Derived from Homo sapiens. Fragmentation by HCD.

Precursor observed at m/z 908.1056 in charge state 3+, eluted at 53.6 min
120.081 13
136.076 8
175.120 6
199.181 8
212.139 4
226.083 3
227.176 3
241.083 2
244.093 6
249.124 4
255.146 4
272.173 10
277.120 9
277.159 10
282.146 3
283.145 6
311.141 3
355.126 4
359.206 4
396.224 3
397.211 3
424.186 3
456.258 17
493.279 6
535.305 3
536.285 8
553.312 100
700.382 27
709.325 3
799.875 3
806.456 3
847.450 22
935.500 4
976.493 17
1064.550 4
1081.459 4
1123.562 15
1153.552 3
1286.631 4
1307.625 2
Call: LLSGLHGQEEQDQYFEFFPPSPR at M+1 - strong
Modifications: none
Theoretical neutral mass: 2720.2871 Da
Explained intensity: 91%
Bonds covered: 15 of 22
Protein's organism: Homo sapiens
Measured neutral mass: 2721.295 Da (M+1 peak)
Ion assignments:
120.081 13 F immonium
136.076 8 Y immonium
175.120 6 y1
199.181 8 a2
212.139 4 unassigned
226.083 3 unassigned
227.176 3 b2
241.083 2 unassigned
244.093 6 internal-QD
249.124 4 internal-FE-CO
255.146 4 y2-NH3
272.173 10 y2
277.120 9 internal-FE
277.159 10 y5 2+
282.146 3 internal-PPS
283.145 6 internal-YF-CO
311.141 3 internal-YF
355.126 4 unassigned
359.206 4 y3
396.224 3 unassigned
397.211 3 unassigned
424.186 3 internal-FEF
456.258 17 y4
493.279 6 unassigned
535.305 3 y5-H2O
536.285 8 y5-NH3
553.312 100 y5
700.382 27 y6
709.325 3 unassigned
799.875 3 b14 2+
806.456 3 b8
847.450 22 y7
935.500 4 b9
976.493 17 y8
1064.550 4 b10
1081.459 4 unassigned
1123.562 15 y9
1153.552 3 unassigned
1286.631 4 y10
1307.625 2 b12